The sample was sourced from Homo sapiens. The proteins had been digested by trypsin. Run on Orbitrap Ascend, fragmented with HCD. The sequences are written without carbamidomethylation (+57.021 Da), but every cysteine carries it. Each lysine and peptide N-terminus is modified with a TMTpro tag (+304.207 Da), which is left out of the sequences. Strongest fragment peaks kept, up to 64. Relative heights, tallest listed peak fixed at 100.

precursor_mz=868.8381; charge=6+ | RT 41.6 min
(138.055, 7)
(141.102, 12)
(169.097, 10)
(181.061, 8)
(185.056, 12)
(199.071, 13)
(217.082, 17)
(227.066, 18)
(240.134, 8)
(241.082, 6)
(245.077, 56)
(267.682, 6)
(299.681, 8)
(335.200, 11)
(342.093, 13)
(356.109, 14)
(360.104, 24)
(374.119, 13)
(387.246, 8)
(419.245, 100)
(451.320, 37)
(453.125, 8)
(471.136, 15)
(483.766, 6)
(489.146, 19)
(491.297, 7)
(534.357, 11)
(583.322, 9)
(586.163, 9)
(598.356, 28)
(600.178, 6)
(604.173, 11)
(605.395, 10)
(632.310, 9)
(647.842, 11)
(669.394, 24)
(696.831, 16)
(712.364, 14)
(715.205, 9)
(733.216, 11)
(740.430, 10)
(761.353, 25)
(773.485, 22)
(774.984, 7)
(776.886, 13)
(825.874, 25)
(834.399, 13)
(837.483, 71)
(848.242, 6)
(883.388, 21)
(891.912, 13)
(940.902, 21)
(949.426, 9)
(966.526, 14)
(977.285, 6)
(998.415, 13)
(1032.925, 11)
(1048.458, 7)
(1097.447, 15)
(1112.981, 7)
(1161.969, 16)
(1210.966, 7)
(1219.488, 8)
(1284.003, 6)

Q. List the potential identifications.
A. KEDS(+79.97)DEEEDDDS(+79.97)EEDEEDDEDEDEDEDEIEPAAM(+15.99)K (firm)

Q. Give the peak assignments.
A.
141.10,internal PA-CO
169.10,internal PA
217.08,internal ED-CO
227.07,internal ED-H2O
240.13,internal PAA
245.08,internal ED
267.68,y2-CH4SO++
299.68,y2++
335.20,y3++
342.09,internal EDD-H2O
356.11,internal DEE-H2O
360.10,internal EDD
374.12,internal DEE
387.25,y5-CH4SO++
419.25,y5++
451.32,y1
483.77,y6++
489.15,internal EEDD
491.30,b3++
534.36,y2-CH4SO
583.32,b5-H3PO4++
598.36,y2
605.40,y3-CH4SO
632.31,b5++
647.84,b6-H3PO4++
669.39,y3
696.83,b6++
712.36,b7-H3PO4++
740.43,y4
761.35,b7++
773.49,y5-CH4SO
776.89,b8-H3PO4++
825.87,b8++
834.40,b9-H3PO4++
837.48,y5
883.39,b9++
891.91,b10-H3PO4++
940.90,b10++
949.43,b11-H3PO4++
966.53,y6
998.42,b11++
1032.93,b12-H3PO4++
1097.45,b13-H3PO4++
1161.97,b14-H3PO4++
1210.97,b14++
1219.49,b15-H3PO4++
1284.00,b16-H3PO4++

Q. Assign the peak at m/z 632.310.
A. The ion at m/z 632.310 is b5++, corresponding to the first 5 residues (KEDSD), charge 2+.

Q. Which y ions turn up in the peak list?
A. y1, y2, y3, y4, y5 and y6.

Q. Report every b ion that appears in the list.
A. b3, b5, b6, b7, b8, b9, b10, b11 and b14.

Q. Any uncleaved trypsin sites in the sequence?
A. 1, C-terminal to K1.